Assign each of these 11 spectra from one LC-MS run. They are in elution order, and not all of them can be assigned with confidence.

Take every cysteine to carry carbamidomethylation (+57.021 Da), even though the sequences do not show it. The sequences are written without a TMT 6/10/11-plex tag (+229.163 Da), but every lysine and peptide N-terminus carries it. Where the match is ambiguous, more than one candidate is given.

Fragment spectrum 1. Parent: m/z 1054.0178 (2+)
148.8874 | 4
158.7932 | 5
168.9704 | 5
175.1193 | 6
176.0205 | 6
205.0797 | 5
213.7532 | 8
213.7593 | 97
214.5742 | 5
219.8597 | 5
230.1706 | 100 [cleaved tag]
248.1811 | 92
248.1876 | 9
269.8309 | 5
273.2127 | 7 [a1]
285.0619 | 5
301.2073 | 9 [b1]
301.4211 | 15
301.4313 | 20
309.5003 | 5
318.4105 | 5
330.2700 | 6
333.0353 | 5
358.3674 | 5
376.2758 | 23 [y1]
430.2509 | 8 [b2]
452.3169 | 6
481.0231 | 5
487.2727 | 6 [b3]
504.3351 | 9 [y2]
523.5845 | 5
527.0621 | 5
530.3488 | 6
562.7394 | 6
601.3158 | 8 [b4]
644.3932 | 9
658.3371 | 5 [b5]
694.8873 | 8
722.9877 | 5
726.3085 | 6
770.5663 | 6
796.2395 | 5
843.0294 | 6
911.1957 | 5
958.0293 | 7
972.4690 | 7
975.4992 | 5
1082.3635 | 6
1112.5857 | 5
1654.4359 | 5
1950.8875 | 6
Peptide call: AEGNGPSEQCGGTEQK [strong, 85%]
Theoretical neutral mass: 2106.0053 Da | Explained intensity: 28% | Order not shown by the fragments: P6-E14

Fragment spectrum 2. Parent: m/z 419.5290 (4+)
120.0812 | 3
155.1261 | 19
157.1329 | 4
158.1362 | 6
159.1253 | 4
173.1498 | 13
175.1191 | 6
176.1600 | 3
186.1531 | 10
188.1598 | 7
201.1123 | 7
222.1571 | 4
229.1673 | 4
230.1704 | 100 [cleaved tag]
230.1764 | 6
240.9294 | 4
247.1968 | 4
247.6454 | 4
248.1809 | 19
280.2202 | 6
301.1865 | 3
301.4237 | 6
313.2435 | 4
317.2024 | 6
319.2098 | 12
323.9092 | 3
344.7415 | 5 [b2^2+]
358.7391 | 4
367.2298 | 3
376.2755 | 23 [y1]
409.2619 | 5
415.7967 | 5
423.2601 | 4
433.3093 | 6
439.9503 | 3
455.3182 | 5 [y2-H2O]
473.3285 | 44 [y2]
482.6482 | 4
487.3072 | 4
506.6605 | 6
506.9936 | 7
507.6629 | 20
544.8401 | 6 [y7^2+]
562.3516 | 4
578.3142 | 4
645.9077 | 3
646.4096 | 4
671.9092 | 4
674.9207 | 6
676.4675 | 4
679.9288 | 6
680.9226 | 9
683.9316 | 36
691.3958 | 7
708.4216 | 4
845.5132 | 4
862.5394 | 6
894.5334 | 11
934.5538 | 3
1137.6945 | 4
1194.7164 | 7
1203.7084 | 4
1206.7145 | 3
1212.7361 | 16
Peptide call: KTTTRRPK [weak, 60%]; alternatively KSLATSRPK [very weak, 5%]

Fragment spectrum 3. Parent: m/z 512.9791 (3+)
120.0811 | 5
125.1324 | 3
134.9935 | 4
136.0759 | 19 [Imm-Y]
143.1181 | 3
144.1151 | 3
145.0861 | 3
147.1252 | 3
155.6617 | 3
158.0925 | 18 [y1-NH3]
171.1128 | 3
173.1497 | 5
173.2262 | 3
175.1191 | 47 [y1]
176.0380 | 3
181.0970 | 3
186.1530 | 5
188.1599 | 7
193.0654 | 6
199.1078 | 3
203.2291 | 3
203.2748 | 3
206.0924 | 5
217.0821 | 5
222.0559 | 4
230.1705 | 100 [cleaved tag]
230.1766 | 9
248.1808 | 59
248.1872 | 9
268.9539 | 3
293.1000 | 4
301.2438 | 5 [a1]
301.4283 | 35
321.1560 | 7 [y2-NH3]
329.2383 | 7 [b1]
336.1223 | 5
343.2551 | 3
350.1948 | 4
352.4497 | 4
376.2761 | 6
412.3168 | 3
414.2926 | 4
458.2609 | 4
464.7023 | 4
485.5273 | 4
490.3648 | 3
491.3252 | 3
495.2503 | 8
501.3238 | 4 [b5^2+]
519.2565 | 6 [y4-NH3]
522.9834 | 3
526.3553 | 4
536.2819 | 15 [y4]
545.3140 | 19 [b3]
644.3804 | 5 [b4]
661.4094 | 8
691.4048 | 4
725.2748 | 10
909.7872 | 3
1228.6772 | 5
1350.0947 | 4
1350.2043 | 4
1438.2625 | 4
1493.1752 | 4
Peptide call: VSEVKPTYR [moderate, 75%]

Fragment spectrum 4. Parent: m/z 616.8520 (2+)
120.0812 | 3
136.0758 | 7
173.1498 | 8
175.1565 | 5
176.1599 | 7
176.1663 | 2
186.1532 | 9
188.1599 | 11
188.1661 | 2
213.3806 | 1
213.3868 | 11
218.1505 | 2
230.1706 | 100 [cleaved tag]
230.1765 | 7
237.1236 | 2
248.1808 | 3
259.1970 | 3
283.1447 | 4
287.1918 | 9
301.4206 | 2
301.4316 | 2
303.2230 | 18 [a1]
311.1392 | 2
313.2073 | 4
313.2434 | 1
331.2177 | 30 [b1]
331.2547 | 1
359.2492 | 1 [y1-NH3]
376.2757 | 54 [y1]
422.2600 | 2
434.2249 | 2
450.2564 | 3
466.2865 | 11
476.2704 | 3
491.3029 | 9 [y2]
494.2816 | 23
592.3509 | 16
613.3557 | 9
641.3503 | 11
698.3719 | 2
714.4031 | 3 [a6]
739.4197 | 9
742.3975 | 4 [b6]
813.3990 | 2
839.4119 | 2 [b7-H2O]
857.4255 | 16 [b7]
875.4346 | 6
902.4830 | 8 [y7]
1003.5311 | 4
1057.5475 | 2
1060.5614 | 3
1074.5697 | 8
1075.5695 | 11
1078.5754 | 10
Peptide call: TAPADGDK [very weak, 25%]

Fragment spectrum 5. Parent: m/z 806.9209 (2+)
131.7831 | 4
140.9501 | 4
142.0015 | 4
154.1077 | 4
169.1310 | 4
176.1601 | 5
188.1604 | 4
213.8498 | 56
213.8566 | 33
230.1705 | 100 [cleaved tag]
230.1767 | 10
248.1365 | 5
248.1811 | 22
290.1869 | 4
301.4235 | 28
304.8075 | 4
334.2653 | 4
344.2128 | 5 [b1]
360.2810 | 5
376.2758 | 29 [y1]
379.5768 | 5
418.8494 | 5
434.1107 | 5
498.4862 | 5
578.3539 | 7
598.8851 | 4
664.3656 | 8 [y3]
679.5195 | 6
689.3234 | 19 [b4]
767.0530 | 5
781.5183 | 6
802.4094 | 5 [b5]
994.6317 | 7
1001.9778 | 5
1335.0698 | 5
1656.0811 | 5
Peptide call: NCGQLFCQK [strong, 85%]
Theoretical neutral mass: 1611.8267 Da | Explained intensity: 38% | Order not shown by the fragments: C2-Q4, C7-Q8

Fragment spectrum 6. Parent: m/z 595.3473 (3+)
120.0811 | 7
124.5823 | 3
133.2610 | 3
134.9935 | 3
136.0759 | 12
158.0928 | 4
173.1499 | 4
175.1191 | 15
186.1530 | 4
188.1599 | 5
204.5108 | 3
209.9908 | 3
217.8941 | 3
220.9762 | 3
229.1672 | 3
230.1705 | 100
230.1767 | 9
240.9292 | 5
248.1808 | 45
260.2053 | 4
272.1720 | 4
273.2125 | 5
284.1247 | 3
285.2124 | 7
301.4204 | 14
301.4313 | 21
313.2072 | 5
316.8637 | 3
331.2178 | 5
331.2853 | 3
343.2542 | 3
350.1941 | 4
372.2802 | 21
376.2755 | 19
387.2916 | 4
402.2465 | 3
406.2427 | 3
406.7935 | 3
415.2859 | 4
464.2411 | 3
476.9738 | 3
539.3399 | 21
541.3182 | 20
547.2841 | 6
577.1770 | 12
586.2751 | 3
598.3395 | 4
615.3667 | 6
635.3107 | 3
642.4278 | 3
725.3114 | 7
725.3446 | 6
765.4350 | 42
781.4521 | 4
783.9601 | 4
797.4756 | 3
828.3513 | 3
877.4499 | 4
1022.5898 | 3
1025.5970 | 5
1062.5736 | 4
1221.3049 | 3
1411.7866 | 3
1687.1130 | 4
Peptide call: no peptide assigned

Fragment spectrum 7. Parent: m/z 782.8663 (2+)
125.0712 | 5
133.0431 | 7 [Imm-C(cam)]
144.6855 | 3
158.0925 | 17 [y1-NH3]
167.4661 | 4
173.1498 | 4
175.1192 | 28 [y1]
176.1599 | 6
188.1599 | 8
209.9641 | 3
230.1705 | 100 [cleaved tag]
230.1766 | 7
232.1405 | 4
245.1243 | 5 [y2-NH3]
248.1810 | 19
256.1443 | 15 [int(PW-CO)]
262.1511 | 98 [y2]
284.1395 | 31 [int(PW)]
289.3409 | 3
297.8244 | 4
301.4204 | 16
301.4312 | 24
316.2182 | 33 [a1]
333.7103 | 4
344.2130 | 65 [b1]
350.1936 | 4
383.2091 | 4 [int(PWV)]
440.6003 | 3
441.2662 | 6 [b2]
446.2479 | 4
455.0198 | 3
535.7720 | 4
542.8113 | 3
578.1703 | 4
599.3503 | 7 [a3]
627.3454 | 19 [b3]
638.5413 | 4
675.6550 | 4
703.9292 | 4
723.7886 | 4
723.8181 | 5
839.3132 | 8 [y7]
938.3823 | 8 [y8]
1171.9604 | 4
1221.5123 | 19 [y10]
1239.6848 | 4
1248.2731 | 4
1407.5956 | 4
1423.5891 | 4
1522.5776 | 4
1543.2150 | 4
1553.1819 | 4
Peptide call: NPWVGMCNDSR [strong, 85%]
Theoretical neutral mass: 1563.7125 Da | Explained intensity: 71% | Order not shown by the fragments: G5-D9

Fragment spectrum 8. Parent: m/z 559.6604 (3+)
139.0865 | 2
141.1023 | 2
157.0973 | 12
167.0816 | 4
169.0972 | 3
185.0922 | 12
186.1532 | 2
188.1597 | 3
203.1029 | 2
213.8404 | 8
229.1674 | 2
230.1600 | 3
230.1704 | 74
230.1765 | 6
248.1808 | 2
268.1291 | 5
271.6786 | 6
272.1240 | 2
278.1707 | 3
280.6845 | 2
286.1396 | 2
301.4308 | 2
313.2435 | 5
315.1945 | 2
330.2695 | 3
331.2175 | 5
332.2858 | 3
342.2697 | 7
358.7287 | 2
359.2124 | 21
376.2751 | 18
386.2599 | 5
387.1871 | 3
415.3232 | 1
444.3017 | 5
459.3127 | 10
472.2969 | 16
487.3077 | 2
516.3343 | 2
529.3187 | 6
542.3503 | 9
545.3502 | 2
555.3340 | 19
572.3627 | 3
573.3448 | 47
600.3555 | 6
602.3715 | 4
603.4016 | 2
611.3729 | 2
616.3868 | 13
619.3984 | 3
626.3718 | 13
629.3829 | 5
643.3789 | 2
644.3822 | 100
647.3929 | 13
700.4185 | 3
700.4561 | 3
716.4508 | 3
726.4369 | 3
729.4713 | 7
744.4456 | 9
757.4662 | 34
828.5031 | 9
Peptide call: none found

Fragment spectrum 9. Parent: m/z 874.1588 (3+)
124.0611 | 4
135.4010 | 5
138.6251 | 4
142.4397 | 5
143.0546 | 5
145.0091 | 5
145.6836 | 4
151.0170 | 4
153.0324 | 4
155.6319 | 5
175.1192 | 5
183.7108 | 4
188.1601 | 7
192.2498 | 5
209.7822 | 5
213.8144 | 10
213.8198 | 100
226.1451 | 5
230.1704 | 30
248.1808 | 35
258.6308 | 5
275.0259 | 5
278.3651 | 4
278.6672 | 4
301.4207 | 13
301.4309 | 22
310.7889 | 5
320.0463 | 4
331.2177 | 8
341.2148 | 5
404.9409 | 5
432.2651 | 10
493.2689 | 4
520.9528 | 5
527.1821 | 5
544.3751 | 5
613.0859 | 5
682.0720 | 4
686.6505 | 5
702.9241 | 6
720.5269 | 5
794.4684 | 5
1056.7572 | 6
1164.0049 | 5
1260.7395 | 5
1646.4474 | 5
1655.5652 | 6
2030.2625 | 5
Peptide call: unknown

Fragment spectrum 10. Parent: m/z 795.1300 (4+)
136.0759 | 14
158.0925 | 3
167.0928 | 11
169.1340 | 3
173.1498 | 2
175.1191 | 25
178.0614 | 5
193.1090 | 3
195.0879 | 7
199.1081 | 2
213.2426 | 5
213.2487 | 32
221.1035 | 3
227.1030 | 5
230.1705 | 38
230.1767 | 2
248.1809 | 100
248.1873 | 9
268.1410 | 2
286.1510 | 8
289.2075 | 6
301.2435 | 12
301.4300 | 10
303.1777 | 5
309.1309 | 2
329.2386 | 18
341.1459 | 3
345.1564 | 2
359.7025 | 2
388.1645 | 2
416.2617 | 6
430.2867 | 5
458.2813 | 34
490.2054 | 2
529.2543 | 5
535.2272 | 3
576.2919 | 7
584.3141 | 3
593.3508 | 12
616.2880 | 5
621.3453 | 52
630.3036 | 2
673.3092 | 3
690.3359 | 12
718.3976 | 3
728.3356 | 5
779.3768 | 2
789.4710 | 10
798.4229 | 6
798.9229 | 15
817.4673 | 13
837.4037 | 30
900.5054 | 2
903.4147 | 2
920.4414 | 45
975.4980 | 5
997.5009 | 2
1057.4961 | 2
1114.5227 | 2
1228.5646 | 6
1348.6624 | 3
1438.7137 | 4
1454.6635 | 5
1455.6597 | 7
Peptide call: not identified

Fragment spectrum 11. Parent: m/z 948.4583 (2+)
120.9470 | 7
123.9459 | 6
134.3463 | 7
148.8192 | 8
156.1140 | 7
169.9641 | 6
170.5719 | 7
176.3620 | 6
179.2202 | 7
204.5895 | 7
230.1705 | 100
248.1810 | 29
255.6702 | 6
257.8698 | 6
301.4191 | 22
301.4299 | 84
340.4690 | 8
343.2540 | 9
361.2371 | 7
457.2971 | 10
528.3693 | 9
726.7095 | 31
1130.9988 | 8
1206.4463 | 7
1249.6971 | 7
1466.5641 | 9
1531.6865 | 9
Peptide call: no peptide assigned

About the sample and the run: Sample from Mus musculus. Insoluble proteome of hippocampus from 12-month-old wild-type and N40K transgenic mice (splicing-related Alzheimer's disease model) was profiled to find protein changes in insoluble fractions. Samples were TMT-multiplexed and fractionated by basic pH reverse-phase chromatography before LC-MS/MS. The sample: run type: fraction series; material: hippocampus; time: 12 months of age; extract: RIPA-insoluble fraction (8 M urea, 2% SDS); tmt mix: wild type and N40K transgenic; fraction: 15. Enzyme: trypsin. Recorded with HCD fragmentation (instrument: Q Exactive HF).